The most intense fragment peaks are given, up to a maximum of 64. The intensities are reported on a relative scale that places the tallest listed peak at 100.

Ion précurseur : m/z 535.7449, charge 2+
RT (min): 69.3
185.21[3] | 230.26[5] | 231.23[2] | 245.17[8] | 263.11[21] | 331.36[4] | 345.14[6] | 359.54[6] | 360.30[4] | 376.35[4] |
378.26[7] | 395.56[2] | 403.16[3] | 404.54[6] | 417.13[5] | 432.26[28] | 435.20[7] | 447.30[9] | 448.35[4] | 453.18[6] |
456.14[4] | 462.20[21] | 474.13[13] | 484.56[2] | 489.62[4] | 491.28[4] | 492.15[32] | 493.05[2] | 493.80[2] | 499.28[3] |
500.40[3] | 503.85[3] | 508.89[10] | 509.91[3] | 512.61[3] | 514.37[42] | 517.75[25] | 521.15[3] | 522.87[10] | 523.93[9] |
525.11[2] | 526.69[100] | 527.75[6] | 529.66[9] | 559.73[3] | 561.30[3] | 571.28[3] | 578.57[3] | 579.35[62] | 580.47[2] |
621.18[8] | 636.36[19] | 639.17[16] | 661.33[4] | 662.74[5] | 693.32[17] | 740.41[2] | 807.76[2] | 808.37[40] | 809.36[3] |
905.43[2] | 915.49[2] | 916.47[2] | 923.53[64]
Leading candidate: [+229.1629]-TTFGGDDE (confidence 0.99)
Modified residues: a TMT 6/10/11-plex tag on the N-terminus | Elemental formula: C42[13C]4H68N9[15N]O19 | Calculated monoisotopic mass: 1069.4767 Da | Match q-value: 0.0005 | From protein: RNA binding protein (PAPYR_1901, A0ABQ8UYD9) | Protein positions: 351-358 | Residues whose order the peaks leave open: none
What each peak is: 245.17 -> y2-H2O | 263.11 -> y2 | 331.36 -> b1 | 378.26 -> y3 | 417.13 -> y4-H2O | 432.26 -> b2 | 435.20 -> y4 | 474.13 -> y5-H2O | 492.15 -> y5 | 493.05 -> y5 M+1 | 526.69 -> precursor-H2O 2+ | 561.30 -> b3-H2O | 579.35 -> b3 | 580.47 -> b3 M+1 | 621.18 -> y6-H2O | 636.36 -> b4 | 639.17 -> y6 | 693.32 -> b5 | 808.37 -> b6 | 809.36 -> b6 M+1 | 905.43 -> b7-H2O | 923.53 -> b7

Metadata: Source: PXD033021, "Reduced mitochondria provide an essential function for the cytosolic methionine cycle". The origin of the sample is Paratrimastix pyriformis. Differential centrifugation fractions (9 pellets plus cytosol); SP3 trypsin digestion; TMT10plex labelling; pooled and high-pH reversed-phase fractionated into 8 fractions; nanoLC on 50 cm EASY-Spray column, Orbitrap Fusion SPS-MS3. Recorded for this sample: material: cells; tmt channels: differential centrifugation subcellular fractions (LOPIT). Enzyme: trypsin. Mass spectrometer: Orbitrap Fusion. Fragmentation method: CID. Fragments were measured at unit resolution, so match them within 0.5 m/z.